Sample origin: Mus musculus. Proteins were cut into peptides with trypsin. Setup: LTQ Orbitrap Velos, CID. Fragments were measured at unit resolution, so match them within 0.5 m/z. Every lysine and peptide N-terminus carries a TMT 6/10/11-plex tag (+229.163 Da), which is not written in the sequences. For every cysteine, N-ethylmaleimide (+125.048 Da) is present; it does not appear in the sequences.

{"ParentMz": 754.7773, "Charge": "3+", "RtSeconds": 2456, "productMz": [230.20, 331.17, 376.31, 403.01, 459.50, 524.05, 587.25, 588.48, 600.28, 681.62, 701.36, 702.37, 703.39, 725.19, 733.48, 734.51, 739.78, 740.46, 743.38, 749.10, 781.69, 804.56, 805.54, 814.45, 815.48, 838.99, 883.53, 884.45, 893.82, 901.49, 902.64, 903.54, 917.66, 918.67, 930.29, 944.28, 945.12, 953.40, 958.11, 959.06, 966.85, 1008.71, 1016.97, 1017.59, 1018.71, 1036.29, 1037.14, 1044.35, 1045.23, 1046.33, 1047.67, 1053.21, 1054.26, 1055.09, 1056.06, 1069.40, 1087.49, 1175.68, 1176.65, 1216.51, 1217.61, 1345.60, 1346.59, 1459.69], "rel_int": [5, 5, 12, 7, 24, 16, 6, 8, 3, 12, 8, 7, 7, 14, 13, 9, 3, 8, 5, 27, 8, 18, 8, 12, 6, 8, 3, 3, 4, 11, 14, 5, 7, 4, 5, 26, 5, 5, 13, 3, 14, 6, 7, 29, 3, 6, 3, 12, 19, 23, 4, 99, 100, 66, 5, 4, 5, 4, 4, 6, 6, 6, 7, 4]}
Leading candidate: TQQNLSWEEIAKK - 99%
Elemental formula: C93[13C]12H171N22[15N]3O29
Mass error: +5.0 ppm
Share of listed intensity explained: 39%
Observed mass: 2261.310 Da
Peak labels: y1 376.31; y2 733.48; y3 804.56; y3(2+) 403.01; y4 917.66; y4(2+) 459.50; y5(2+) 524.05; y6 1175.68; y6(2+) 588.48; y7(2+) 681.62; y8(2+) 725.19; y9(2+) 781.69; y10(2+) 838.99; y11(2+) 902.64; y12(2+) 966.85; b1 331.17; b3 587.25; b4 701.36; b5 814.45; b6 901.49; b7 1087.49; b8 1216.51; b9 1345.60; b12(2+) 944.28; b6-18 883.53; b6-17 884.45; precursor-18(3+) 749.10; y3 M+1 805.54; b5 M+1 815.48; y4 M+1 918.67